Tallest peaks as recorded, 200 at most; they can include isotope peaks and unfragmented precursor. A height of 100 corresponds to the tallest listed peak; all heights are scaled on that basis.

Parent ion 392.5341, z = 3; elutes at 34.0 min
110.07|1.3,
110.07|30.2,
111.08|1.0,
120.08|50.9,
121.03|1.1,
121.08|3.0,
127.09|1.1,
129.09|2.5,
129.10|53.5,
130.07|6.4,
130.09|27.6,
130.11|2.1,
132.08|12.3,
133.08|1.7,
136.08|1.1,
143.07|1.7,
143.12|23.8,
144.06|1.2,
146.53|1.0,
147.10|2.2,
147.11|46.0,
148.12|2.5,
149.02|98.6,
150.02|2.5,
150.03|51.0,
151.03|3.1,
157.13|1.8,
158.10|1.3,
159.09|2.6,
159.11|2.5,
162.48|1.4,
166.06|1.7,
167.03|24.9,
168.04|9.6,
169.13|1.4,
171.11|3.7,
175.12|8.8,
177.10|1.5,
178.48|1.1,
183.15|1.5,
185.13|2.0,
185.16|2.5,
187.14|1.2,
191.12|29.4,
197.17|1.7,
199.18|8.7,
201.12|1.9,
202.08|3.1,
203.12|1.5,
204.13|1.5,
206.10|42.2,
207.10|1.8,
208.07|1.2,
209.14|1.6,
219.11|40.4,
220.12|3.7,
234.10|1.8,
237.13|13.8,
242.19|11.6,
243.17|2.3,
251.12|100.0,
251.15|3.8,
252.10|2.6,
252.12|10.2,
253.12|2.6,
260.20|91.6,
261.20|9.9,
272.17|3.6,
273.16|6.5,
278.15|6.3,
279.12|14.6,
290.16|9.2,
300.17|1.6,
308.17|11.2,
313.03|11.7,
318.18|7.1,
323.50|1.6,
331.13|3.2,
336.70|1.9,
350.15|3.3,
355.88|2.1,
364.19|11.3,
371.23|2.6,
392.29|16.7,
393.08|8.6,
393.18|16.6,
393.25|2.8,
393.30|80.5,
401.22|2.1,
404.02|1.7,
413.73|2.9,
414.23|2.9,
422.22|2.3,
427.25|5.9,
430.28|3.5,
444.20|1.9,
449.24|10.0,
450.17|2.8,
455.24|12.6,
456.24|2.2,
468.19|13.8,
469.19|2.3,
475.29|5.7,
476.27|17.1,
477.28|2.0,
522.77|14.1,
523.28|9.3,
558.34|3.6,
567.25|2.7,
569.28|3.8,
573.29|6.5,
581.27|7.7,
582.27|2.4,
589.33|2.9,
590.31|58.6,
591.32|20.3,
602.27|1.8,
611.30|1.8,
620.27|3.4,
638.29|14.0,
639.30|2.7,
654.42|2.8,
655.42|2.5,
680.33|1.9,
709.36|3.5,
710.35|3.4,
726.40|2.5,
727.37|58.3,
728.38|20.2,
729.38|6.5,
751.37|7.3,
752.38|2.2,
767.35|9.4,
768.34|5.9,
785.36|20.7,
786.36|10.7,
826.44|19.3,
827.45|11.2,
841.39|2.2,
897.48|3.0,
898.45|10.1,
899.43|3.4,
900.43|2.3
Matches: {"MFAVHNSQ(deam)LK": 0.90, "MFAVHN(deam)SQLK": 0.10}
These differ only in where the modification sits.
Modified residues: deamidation on Q8
Chemical formula: C52H82N14O15S
Monoisotopic mass: 1174.5805 Da
Precursor mass error: -0.0 ppm
Intensity explained: 59%
Cleavages seen: 8 of 9
From protein: Telomerase-binding protein EST1A (SMG6, Q86US8)
Position in protein: 947-956
Assigned peaks under the best match:
110.07 → imm H
111.08 → imm H iso1
120.08 → imm F
121.08 → imm F iso1
129.10 → y(1)-18
130.09 → y(1)-17
130.11 → y(1)-18 iso1
143.12 → int. AV-28
147.11 → y(1)
148.12 → y(1) iso1
171.11 → int. AV
191.12 → int. FA-28
202.08 → int. NS
209.14 → int. VH-28
219.11 → int. FA
220.12 → int. FA iso1
237.13 → int. VH
242.19 → y(2)-18
243.17 → y(2)-17
251.12 → a(2)
252.12 → a(2) iso1
260.20 → y(2)
261.20 → y(2) iso1
279.12 → b(2)
308.17 → int. AVH
318.18 → int. FAV
331.13 → int. NSQ(deam)
350.15 → b(3)
364.19 → y(6)^2
371.23 → y(3)-18
413.73 → y(7)^2
414.23 → y(7)^2 iso1
422.22 → int. AVHN
449.24 → y(8)^2
455.24 → int. FAVH
456.24 → int. FAVH iso1
468.19 → int. HNSQ(deam)
469.19 → int. HNSQ(deam) iso1
476.27 → y(4)
477.28 → y(4) iso1
522.77 → y(9)^2
523.28 → y(9)^2 iso1
573.29 → y(5)-17
590.31 → y(5)
591.32 → y(5) iso1
709.36 → y(6)-18
710.35 → y(6)-17
727.37 → y(6)
728.38 → y(6) iso1
729.38 → y(6) iso2
826.44 → y(7)
827.45 → y(7) iso1
897.48 → y(8)

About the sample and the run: Sample origin: Homo sapiens. Fragmentation type: HCD.